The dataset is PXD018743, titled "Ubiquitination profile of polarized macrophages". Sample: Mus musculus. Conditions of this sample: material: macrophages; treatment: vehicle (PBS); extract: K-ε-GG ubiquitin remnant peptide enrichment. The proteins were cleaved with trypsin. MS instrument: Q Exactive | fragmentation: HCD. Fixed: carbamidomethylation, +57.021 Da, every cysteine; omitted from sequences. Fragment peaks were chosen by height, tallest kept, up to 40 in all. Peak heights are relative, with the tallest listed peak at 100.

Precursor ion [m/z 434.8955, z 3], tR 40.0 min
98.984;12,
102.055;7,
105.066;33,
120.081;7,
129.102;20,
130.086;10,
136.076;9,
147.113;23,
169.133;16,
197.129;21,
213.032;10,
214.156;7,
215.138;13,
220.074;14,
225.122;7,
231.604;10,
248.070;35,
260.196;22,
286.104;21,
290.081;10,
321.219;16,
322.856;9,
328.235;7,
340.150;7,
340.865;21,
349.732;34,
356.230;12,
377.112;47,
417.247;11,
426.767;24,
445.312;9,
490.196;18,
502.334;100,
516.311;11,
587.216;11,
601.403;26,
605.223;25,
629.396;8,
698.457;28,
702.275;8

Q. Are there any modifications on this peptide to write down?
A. Yes, this peptide carries a diglycine remnant of ubiquitin on K8.

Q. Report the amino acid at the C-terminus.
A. Lysine, written K.

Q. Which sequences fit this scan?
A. SCEIDPVK[GG]LK
Conf.: 0.99

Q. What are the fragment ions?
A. 102.055 -> E immonium; 129.102 -> y1-H2O; 130.086 -> y1-NH3; 147.113 -> y1; 169.133 -> internal PV-CO; 197.129 -> internal PV; 220.074 -> a2; 248.070 -> b2; 260.196 -> y2; 290.081 -> internal CE; 328.235 -> internal K[GG]L-CO; 349.732 -> y5²⁺; 356.230 -> internal K[GG]L; 377.112 -> b3; 490.196 -> b4; 502.334 -> y3; 587.216 -> b5-H2O; 601.403 -> y4; 605.223 -> b5; 698.457 -> y5; 702.275 -> b6